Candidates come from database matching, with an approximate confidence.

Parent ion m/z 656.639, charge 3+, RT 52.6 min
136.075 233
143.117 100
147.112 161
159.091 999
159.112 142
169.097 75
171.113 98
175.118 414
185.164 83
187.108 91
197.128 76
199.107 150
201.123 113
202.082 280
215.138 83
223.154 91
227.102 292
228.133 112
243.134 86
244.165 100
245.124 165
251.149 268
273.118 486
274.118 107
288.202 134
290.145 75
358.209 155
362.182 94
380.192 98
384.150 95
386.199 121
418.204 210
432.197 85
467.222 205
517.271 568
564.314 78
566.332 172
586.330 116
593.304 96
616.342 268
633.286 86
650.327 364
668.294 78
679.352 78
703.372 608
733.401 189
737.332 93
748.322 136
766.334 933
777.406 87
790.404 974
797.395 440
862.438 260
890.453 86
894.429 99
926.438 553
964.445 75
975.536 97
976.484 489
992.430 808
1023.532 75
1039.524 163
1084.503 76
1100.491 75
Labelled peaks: 175.12 [y1]; 290.15 [y2]; 418.20 [y3]; 517.27 [y4]; 616.34 [y5]; 703.37 [y6]; 790.40 [y7]; 976.48 [y8]; 251.15 [b2]; 380.19 [b3]; 467.22 [b4]; 766.33 [b7]; 432.20 [b8²⁺]; 992.43 [b9]; 273.12 [y2-NH3]; 362.18 [b3-H2O]; 748.32 [b7-H2O]; 223.15 [a2]; 159.11 [SV-CO internal]; 169.10 [SV-H2O internal]; 187.11 [SV internal]; 199.11 [PE-CO internal]; 215.14 [LE-CO internal]; 227.10 [PE internal]; 228.13 [VQ internal]; 243.13 [LE internal]; 274.12 [WS internal]; 159.09 [imm(W)]
Interpretation: HLESPSDPEWSSVVQDR
ID confidence: near certain, 99%
Other contenders: none
Modified residues: none
Molecular formula: C84H126N24O31
Calculated mass: 1966.9021 Da
Share of listed intensity explained: 63%
Cleavages seen: 13 of 16
Organism: Nasonia vitripennis

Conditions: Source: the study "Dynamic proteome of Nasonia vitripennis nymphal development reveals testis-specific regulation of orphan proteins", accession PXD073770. The sample analysed here came from Nasonia vitripennis. The protease here was trypsin. The measurements were made on Q Exactive HF.